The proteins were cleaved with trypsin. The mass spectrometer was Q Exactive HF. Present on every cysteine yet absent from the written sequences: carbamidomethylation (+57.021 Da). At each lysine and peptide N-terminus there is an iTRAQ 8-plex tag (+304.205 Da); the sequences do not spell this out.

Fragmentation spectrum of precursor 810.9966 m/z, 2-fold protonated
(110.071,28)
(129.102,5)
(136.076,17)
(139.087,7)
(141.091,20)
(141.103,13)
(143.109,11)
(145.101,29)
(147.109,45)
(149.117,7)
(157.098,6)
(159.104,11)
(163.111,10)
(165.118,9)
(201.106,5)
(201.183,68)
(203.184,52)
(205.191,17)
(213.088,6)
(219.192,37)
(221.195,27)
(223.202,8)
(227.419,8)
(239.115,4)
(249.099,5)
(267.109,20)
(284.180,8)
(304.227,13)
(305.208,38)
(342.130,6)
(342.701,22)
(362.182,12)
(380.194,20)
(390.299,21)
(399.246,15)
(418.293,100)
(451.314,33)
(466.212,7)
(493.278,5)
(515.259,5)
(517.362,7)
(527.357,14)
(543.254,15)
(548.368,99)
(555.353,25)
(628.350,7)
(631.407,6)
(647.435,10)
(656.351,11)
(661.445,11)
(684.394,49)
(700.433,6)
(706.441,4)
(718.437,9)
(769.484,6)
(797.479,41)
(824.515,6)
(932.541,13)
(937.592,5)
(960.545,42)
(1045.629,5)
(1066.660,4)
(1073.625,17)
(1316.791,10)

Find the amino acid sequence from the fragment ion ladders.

The neutral mass is 1619.979 Da for the 2+ precursor at m/z 810.9966.

y ions read from the C-terminal end; the starting point is water plus a proton (19.018):
y1 451.314: +432.296 = K(+304.21)
y2 548.368: +97.054 = P
y3 661.445: +113.077 = L/I
y4 824.515: +163.070 = Y
y5 937.592: +113.077 = L/I
From the final y ion to the whole peptide (MH+): 683.39 = an unread stretch

We read the b series from the N-terminus, starting from a proton (1.007):
b1 418.293: +417.286 = L/I with the terminal +304.21
b2 555.353: +137.060 = H
b3 684.394: +129.041 = E
b4 797.479: +113.085 = L/I
b5 960.545: +163.066 = Y
b6 1073.625: +113.080 = L/I
Taking water and the last b ion from MH+ leaves 529.35 = a gap that may be K(+304.21) + P (this step gives no order)

The matched sequence, IHELYLPK, has a theoretical mass of 1619.986 Da. Telling L from I takes more than these masses.

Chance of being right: 99%
Fragment ions: y1 451.314 | y2 548.368 | y3 661.445 | y4 824.515 | y5 937.592 | y6 1066.660 | b1 418.293 | b2 555.353 | b3 684.394 | b4 797.479 | b4^2 399.246 | b5 960.545 | b6 1073.625 | a1 390.299 | a2 527.357 | a4 769.484 | a5 932.541 | a6 1045.629 | int HE-28 239.115 | int HE-18 249.099 | int HE 267.109 | int HEL-18 362.182 | int HEL 380.194 | int HELY 543.254 | Imm-H 110.071 | Imm-Y 136.076